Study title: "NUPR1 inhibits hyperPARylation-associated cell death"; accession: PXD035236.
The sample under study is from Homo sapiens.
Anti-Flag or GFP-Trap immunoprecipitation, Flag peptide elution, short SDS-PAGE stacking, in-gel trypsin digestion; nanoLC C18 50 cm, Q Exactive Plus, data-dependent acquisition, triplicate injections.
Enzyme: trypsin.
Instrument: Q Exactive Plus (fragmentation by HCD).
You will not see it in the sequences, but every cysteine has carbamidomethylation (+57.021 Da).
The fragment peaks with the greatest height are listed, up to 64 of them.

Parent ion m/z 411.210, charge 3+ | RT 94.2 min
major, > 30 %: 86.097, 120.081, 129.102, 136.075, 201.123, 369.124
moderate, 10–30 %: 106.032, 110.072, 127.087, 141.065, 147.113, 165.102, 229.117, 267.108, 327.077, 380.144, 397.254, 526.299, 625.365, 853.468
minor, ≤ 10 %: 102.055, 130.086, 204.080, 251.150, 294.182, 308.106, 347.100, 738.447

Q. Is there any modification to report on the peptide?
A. No modifications to list.

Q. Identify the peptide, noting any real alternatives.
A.
- FCADLVEHLK - secure, 99%

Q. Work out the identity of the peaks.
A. 120.081 imm(F); 86.097 imm(L/I); 201.123 DL-CO internal; 129.102 y1-H2O; 110.072 imm(H); 526.299 y4; 229.117 DL internal; 147.113 y1; 267.108 EH internal; 397.254 y3; 625.365 y5; 853.468 y7; 347.100 CAD internal; 738.447 y6; 308.106 b2; 102.055 imm(E); 251.150 HL internal; 130.086 y1-NH3

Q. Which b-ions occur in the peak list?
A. b2.